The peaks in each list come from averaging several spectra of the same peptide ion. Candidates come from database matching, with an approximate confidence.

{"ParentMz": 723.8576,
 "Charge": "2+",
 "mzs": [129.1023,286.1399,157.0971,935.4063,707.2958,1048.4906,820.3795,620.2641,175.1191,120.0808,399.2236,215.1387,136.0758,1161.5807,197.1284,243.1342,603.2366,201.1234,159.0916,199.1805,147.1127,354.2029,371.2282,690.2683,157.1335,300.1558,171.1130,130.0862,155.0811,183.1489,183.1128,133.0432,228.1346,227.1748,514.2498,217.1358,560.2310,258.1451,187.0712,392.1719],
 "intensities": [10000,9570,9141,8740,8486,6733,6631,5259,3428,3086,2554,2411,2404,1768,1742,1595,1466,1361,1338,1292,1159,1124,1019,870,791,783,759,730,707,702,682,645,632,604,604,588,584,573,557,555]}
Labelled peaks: {"175.1191": "y1 +R", "392.1719": "y3 +GC(+57.02)", "620.2641": "y5 +PM", "707.2958": "y6 +S", "820.3795": "y7 +I", "935.4063": "y8 +D", "1048.4906": "y9 +I", "1161.5807": "y10 +I", "157.0971": "b2 +GV", "286.1399": "b3 +E", "399.2236": "b4 +I", "603.2366": "y5-NH3", "690.2683": "y6-NH3", "129.1023": "a2", "258.1451": "a3", "371.2282": "a4", "183.1128": "internal IS-H2O", "199.1805": "internal II-CO", "201.1234": "internal IS", "215.1387": "internal EI-CO", "227.1748": "internal II", "243.1342": "internal EI", "133.0432": "immonium C(cam)"}
Shortlist:
  GVEIIDISPMGC(+57.02)R | 0.99
Molecular formula: C60H103N17O20S2
Calculated monoisotopic mass: 1445.7007 Da
Organism: Escherichia coli
Order not shown by the fragments: G1-V2, P9-M10, G11-C12

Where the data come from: Sampled organism(s): Escherichia coli. Tandem mass spectra were obtained by HCD.